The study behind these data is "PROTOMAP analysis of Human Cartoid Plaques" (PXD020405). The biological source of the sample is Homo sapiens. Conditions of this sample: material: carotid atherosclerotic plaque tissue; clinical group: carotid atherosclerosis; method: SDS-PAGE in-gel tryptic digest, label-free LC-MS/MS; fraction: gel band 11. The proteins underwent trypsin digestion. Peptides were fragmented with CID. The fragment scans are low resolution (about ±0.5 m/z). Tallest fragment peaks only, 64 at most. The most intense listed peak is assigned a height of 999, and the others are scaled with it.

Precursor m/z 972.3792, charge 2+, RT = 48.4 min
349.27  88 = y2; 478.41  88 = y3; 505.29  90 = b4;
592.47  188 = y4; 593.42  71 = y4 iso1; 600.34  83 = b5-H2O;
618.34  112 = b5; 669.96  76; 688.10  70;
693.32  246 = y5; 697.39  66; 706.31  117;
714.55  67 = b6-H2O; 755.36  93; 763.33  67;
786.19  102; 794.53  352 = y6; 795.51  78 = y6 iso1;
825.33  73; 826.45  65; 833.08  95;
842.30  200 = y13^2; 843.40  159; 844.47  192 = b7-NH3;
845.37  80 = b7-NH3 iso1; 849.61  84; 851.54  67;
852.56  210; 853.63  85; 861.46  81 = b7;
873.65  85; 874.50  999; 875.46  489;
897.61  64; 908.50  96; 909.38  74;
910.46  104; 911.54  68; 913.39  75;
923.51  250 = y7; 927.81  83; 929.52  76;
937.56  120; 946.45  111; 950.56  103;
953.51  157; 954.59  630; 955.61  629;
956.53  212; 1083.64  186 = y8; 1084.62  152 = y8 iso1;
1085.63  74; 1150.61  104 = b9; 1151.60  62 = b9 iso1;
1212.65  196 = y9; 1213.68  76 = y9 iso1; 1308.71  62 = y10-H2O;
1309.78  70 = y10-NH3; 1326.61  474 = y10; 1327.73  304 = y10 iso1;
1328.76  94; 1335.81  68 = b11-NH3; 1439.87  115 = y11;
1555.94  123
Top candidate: TC[+57.0215]QDINEC[+57.0215]ETTNEC[+71.0371]R
How sure: moderate, 70%
Close rivals: none of these - very low, 30%